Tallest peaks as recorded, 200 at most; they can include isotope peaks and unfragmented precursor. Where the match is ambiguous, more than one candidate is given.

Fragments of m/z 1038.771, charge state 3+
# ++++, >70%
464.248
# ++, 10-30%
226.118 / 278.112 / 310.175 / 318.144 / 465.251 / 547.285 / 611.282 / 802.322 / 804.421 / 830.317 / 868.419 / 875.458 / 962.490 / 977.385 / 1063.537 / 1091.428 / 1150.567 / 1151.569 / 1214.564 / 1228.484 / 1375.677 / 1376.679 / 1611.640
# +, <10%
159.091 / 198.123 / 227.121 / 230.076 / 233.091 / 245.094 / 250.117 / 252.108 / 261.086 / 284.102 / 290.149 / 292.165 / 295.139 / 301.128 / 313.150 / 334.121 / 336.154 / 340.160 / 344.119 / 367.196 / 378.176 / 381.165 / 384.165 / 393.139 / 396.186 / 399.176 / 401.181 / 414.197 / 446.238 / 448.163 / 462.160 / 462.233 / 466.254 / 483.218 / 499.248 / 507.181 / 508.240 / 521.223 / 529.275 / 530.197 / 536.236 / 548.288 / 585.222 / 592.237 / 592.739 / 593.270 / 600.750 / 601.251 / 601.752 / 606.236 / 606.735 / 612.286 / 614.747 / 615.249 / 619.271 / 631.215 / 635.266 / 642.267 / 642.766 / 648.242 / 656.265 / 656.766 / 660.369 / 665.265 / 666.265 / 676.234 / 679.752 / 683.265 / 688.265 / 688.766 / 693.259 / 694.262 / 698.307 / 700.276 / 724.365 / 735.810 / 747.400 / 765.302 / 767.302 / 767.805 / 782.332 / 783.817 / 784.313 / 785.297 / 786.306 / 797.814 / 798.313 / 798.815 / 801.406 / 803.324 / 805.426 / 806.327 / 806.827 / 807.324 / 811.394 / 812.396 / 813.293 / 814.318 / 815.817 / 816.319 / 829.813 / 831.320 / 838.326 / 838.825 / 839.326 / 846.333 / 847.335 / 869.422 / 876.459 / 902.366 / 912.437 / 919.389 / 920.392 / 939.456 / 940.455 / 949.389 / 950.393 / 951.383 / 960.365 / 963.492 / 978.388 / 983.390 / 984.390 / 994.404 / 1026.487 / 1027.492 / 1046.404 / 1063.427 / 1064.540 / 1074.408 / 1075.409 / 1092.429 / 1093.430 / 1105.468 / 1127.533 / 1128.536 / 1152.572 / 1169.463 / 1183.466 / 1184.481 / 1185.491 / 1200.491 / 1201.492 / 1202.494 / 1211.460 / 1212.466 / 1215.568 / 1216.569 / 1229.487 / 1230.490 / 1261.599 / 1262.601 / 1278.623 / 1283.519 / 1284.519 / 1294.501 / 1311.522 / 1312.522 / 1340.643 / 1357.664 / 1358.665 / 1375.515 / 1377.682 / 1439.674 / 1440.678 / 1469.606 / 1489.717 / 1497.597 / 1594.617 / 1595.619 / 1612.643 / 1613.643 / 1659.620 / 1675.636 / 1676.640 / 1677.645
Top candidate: YNDNWHFNHM(ox)WNPQSTSAGSIM(ox)PGYK (confidence 99%)
Cleavages seen: 21 of 25
Protein match: cytochrome-c oxidase (Fjoh_2537, A5FGW0)
Position in protein: 600-625
Organism: Flavobacterium johnsoniae
Observed mass: 3113.291 Da
Order taken from the database: Y1-N2, W11-N12, P13-Q14, Y25-K26
Peaks accounted for: 464.248 (y4) | 547.285 (y5-CH4SO) | 465.251 (y4 13C) | 1150.567 (y12-CH4SO) | 226.118 (int. PQ) | 1375.677 (y14-CH4SO) | 830.317 (b6) | 804.421 (y8-CH4SO) | 611.282 (y5) | 962.490 (y10-CH4SO) | 1228.484 (b9) | 1214.564 (y12) | 1091.428 (b8) | 868.419 (y8) | 1151.569 (y12-CH4SO 13C) | 1376.679 (y14-CH4SO 13C) | 310.175 (y2) | 977.385 (b7) | 1063.537 (y11-CH4SO) | 318.144 (int. PGY) | 802.322 (a6) | 278.112 (b2) | 875.458 (y9-CH4SO) | 1611.640 (b12-CH4SO) | 614.747 (b9^2) | 367.196 (y3) | 1026.487 (y10) | 1612.643 (b12-CH4SO 13C) | 1229.487 (b9 13C) | 159.091 (imm W) | 1215.568 (y12 13C) | 693.259 (b5) | 393.139 (b3) | 1439.674 (y14) | 1200.491 (a9) | 313.150 (int. PQS) | 939.456 (y9) | 1092.429 (b8 13C) | 399.176 (int. HFN) | 548.288 (y5-CH4SO 13C) | 949.389 (a7) | 963.492 (y10-CH4SO 13C) | 811.394 (y7) | 665.265 (a5) | 1311.522 (b10-CH4SO) | 805.426 (y8-CH4SO 13C) | 838.326 (b12^2) | 615.249 (b9^2 13C) | 838.825 (b12^2 13C) | 831.320 (b6 13C) | 978.388 (b7 13C) | 1127.533 (y11) | 446.238 (y4-H2O) | 1440.678 (y14 13C) | 507.181 (b4) | 198.123 (int. PQ-CO) | 688.265 (b10^2) | 1201.492 (a9 13C) | 803.324 (a6 13C) | 1675.636 (b12) | 295.139 (int. PQS-H2O) | 1676.640 (b12 13C) | 1064.540 (y11-CH4SO 13C) | 747.400 (y7-CH4SO) | 869.422 (y8 13C) | 1377.682 (y14-CH4SO 13C2) | 1312.522 (b10-CH4SO 13C) | 1613.643 (b12-CH4SO 13C2) | 676.234 (b5-NH3) | 813.293 (b6-NH3) | 839.326 (b12^2 13C2) | 1211.460 (b9-NH3) | 829.813 (b12-NH3^2) | 606.735 (b9-NH3^2 13C) | 1027.492 (y10 13C) | 660.369 (y6-CH4SO) | 688.766 (b10^2 13C) | 1128.536 (y11 13C) | 612.286 (y5 13C) | 230.076 (int. ND) | 448.163 (int. M(ox)WN) | 876.459 (y9-CH4SO 13C) | 950.393 (a7 13C) | 1074.408 (b8-NH3) | 606.236 (b9-NH3^2) | 536.236 (int. HFNH) | 940.455 (y9 13C) | 334.121 (int. M(ox)W) | 252.108 (int. NH) | 1230.490 (b9 13C2) | 724.365 (y6) | 466.254 (y4 13C2) | 1152.572 (y12-CH4SO 13C2) | 1375.515 (b10) | 1216.569 (y12 13C2) | 344.119 (int. NDN) | 292.165 (y2-H2O) | 1212.466 (b9-NH3 13C) | 261.086 (b2-NH3) | 1075.409 (b8-NH3 13C) | 245.094 (int. M(ox)P) | 1202.494 (a9 13C2) | 1677.645 (b12 13C2) | 530.197 (int. NDNW) | 1063.427 (a8) | 960.365 (b7-NH3) | 250.117 (a2) | 301.128 (int. NW) | 694.262 (b5 13C) | 1497.597 (b11-CH4SO) | 585.222 (int. NHM(ox)W) | 679.752 (b10-NH3^2) | 666.265 (a5 13C) | 812.396 (y7 13C) | 340.160 (int. NPQ) | 994.404 (b15^2) | 227.121 (int. PQ 13C) | 1278.623 (y13-CH4SO) | 414.197 (int. PQST) | 1489.717 (y15-CH4SO) | 1093.430 (b8 13C2)

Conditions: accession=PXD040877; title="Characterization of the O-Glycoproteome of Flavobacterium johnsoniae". Sample organism: Flavobacterium johnsoniae UW101. Conditions of this sample: strain: UW101; material: soluble fraction; extract: SDS-PAGE gel bands, trypsin digest. Enzymatic digestion was performed using trypsin. The instrument in this experiment was Orbitrap Fusion Lumos.